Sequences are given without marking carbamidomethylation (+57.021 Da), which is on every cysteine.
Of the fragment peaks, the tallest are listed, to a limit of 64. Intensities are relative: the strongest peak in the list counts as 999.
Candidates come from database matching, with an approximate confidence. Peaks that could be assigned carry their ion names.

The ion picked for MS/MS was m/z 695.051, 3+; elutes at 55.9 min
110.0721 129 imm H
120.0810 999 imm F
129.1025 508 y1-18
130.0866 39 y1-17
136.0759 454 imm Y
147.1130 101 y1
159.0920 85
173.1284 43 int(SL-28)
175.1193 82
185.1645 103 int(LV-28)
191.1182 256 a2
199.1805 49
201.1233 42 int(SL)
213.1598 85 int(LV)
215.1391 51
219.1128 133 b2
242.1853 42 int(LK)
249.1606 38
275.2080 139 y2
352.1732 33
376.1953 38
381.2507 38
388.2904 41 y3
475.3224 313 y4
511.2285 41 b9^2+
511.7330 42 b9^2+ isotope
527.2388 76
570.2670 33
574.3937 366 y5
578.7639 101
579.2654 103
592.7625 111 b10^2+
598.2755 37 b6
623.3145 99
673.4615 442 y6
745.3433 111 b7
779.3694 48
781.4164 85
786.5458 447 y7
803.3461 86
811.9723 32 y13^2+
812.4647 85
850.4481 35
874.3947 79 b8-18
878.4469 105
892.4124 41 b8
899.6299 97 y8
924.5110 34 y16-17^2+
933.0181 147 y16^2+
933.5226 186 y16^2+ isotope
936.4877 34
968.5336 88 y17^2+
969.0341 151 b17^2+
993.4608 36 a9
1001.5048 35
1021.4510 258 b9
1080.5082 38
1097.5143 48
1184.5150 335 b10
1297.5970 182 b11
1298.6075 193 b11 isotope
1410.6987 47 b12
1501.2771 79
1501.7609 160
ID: FAGGQHFFEYLLVVSLKK
Estimated confidence: confident
Modified residues: none
Matched intensity: 81%
Protein match: DENN domain-containing protein 2D (DENND2D, Q9H6A0)
Observed mass: 2082.131 Da
Residues whose order the peaks leave open: G3-Q5

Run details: The sample was sourced from Homo sapiens. Fragmentation | HCD.